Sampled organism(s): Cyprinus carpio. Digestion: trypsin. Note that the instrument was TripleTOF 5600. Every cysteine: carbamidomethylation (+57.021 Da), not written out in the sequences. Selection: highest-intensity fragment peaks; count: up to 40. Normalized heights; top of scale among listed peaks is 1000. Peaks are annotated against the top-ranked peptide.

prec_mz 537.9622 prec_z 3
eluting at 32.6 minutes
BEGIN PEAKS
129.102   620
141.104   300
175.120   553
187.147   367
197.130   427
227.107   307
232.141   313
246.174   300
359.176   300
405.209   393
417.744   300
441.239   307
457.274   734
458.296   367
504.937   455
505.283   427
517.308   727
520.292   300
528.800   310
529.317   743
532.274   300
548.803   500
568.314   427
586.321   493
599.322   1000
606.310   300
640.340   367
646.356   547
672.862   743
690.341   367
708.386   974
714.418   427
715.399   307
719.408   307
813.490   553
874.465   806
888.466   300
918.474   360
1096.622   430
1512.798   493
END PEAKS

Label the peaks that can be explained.
y4 at 457.27, y5 +E at 586.32, y6 +K at 714.42, y7 +V at 813.49, y9 2+ +PE at 520.29, y10 2+ +G at 548.80, y11 2+ +T at 599.32, y12 2+ +F at 672.86, y13 2+ +A at 708.39, y14 +P at 1512.80, y14 3+ at 504.94, b2 +VP at 197.13, y1-H2O at 129.10, y5-H2O at 568.31

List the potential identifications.
VPAFTGPEVKEPNVK - almost certain, 99%